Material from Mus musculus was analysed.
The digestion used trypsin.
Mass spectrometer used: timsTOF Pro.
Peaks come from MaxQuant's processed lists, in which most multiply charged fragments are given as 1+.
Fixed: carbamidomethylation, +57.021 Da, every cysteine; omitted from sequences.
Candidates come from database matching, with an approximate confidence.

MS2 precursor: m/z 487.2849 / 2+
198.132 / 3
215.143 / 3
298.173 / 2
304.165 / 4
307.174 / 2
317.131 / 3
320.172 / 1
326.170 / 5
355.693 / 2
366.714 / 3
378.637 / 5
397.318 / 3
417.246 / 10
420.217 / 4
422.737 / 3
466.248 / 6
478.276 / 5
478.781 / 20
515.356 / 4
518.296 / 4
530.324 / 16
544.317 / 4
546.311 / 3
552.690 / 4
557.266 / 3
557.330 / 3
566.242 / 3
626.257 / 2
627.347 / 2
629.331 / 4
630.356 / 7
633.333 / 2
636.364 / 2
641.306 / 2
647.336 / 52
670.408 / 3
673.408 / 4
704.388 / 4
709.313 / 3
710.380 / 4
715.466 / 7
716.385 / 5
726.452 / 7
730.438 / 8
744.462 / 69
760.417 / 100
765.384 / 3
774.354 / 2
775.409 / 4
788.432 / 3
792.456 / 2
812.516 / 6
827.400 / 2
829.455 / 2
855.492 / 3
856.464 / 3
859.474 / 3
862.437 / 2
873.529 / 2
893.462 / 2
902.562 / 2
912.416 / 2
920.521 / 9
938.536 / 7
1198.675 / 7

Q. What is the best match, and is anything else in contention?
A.
1. TQK[hydroxyisobutyryl]LLER 90%

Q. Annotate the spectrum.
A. 304.17 y2 | 417.25 y3 | 530.32 y4 | 744.46 y5 | 557.33 b4 | 670.41 b5 | 726.45 y5-H2O | 855.49 y6-NH3 | 478.28 prec-H2O^2+ | 478.78 prec-NH3^2+